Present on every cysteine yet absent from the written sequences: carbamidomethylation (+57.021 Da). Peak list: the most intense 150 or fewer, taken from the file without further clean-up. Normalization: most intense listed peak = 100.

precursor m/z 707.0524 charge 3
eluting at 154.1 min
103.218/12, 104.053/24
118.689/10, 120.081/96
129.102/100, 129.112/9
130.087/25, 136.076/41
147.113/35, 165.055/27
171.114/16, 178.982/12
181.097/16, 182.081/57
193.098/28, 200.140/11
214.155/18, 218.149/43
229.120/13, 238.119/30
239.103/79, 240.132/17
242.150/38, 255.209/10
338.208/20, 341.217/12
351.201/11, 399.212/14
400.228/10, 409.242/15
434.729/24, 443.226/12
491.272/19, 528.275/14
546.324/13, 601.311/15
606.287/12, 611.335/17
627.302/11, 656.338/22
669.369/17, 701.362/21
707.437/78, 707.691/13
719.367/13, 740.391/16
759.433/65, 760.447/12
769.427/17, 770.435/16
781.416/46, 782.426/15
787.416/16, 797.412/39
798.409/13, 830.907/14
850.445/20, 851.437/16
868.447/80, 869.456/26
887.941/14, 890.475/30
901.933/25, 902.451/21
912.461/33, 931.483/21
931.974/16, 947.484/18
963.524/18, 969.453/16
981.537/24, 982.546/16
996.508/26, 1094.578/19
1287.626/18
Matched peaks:
F immonium 120.081
Y immonium 136.076
y1 182.081
a2 214.155
y2 239.103
b2 242.150
b3-NH3 338.208
b4-NH3 409.242
b7 669.369
b8 740.391
b9 797.412
b9 iso1 798.409
b10-H2O 850.445
b10-NH3 851.437
b10 868.447
b10 iso1 869.456
b11-H2O 963.524
b11 981.537
b11 iso1 982.546
Best candidate: QIIAGEGAGALLTGFGPTLLGY
Confidence in the match: fairly high
Chemical formula: C98H155N23O29
Mass error: -0.3 ppm
Bonds covered: 8 of 21
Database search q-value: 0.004
Source protein: Mitochondrial phosphate carrier protein (MIR1, P23641)
Protein positions: 62-83
Taxon: Saccharomyces cerevisiae
Termini: one end was not made by the enzyme
Residues whose order the peaks leave open: Q1-I2, I3-G7, L12-L20

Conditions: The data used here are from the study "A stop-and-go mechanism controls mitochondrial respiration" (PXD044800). Species of origin: Saccharomyces cerevisiae. Sample conditions: material: mitochondria. Cleaved with trypsin. These spectra were measured on Orbitrap Exploris 480.